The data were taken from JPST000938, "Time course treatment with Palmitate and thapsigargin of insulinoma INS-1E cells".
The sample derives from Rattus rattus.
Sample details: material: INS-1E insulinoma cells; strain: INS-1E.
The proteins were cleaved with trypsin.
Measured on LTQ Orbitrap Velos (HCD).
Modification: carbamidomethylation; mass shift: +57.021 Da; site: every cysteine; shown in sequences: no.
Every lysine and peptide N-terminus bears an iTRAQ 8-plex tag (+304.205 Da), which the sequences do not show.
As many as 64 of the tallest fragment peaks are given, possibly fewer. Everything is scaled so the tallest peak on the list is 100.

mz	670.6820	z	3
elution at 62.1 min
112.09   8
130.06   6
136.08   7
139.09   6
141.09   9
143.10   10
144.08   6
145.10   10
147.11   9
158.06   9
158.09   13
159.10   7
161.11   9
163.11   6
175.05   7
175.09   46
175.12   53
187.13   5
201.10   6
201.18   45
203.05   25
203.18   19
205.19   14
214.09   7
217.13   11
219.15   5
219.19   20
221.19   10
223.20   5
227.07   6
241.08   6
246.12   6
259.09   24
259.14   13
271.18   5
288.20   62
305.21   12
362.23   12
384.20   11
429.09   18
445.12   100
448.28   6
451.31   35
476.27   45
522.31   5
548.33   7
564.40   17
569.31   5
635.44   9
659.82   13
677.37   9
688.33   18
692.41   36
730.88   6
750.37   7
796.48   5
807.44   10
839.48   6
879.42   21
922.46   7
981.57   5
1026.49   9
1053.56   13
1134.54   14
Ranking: {"GNPFRPDDDGIFVTR": "99%"}
PTMs: only the fixed ones
Formula: C82[13C]7H136N25[15N]O27
Theoretical neutral mass: 2009.0273 Da
Mass error: -1.6 ppm
Backbone bonds with an ion: 9 of 14
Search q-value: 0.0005
Precursor neutral mass: 2009.024 Da
Peak identities:
112.09   8 Imm-R-17
130.06   6 ?
136.08   7 ?
139.09   6 ?
141.09   9 ?
143.10   10 ?
144.08   6 ?
145.10   10 ?
147.11   9 ?
158.06   9 ?
158.09   13 y1-17
159.10   7 ?
161.11   9 ?
163.11   6 ?
175.05   7 ?
175.09   46 ?
175.12   53 y1
187.13   5 ?
201.10   6 ?
201.18   45 ?
203.05   25 ?
203.18   19 ?
205.19   14 ?
214.09   7 ?
217.13   11 ?
219.15   5 ?
219.19   20 ?
221.19   10 ?
223.20   5 ?
227.07   6 ?
241.08   6 ?
246.12   6 ?
259.09   24 ?
259.14   13 y2-17
271.18   5 ?
288.20   62 ?
305.21   12 intact tag
362.23   12 b1
384.20   11 ?
429.09   18 ?
445.12   100 ?
448.28   6 a2
451.31   35 ?
476.27   45 b2
522.31   5 y4
548.33   7 ?
564.40   17 ?
569.31   5 ?
635.44   9 ?
659.82   13 b9^2
677.37   9 ?
688.33   18 b10^2
692.41   36 y6
730.88   6 ?
750.37   7 ?
796.48   5 ?
807.44   10 y7
839.48   6 ?
879.42   21 ?
922.46   7 y8
981.57   5 ?
1026.49   9 ?
1053.56   13 ?
1134.54   14 y10